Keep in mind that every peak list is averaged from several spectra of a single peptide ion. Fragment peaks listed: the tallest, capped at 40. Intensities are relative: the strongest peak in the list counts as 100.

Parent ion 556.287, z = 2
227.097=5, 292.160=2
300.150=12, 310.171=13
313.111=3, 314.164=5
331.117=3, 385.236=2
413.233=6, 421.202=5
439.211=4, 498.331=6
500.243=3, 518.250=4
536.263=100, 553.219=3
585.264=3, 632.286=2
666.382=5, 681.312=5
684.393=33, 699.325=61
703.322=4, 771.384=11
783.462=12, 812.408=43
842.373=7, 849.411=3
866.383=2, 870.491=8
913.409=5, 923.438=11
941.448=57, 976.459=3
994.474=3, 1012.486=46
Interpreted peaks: 227.097: int(PE), 292.160: y_2-H2O, 300.150: b_3, 310.171: y_2, 314.164: int(AEL), 385.236: a_4, 413.233: b_4, 421.202: y_3-H2O, 439.211: y_3, 518.250: y_4-H2O, 536.263: y_4, 553.219: int(YPEY), 681.312: y_5-H2O, 699.325: y_5, 812.408: y_6, 923.438: y_7-H2O, 941.448: y_7, 994.474: y_8-H2O, 1012.486: y_8
Ranked matches:
* VAELYPEYK 99%
Modified residues: none
Elemental formula: C53H78N10O16
Share of listed intensity explained: 77%
Order not fixed by the main ion series: Y8-K9

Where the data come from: Organism of origin: Zea mays. Fragmentation = CID.